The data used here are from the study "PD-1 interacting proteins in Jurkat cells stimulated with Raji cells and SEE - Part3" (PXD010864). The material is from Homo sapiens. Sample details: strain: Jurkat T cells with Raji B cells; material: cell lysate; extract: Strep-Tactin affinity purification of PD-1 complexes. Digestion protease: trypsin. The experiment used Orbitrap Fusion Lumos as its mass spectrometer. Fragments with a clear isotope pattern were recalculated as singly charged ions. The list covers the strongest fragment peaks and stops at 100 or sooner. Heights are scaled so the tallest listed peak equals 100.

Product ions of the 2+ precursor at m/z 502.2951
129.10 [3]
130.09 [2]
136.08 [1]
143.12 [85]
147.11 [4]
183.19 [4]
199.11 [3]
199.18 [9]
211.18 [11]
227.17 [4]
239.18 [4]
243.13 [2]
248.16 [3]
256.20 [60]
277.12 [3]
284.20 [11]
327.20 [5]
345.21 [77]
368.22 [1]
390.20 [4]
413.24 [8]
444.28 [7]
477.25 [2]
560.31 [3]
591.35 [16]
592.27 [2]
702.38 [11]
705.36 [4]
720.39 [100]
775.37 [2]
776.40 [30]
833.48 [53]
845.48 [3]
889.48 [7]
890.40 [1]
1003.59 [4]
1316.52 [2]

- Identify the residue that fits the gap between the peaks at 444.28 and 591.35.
  The peaks are 147.07 apart, matching phenylalanine (F) with residue mass 147.07.

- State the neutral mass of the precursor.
  With 1.00728 as the proton mass, (m/z − 1.00728) × 2 = 1002.576 Da.

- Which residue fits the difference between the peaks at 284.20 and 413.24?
  The peaks are 129.04 apart, matching glutamate (E) with residue mass 129.04.

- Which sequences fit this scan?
  (+57.02)-IIEFVPTK
How sure: 85%
Alternatives: none

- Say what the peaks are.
  y1-H2O = 129.10, y1-NH3 = 130.09, a1 = 143.12, y1 = 147.11, PT internal = 199.11, IE internal = 243.13, y2 = 248.16, a2 = 256.20, EF internal = 277.12, b2 = 284.20, y3-H2O = 327.20, y3 = 345.21, IEF internal = 390.20, b3 = 413.24, y4 = 444.28, y5 = 591.35, y6-H2O = 702.38, y6 = 720.39, y7 = 833.48, precursor = 1003.59

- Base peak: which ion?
  m/z 720.39 = y6; the last 6 residues (EFVPTK), charge 1+.

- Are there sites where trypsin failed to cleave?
  There are none.

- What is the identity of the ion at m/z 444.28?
  The peak at m/z 444.28 is assigned to y4, which represents the last 4 residues (VPTK), charge 1+.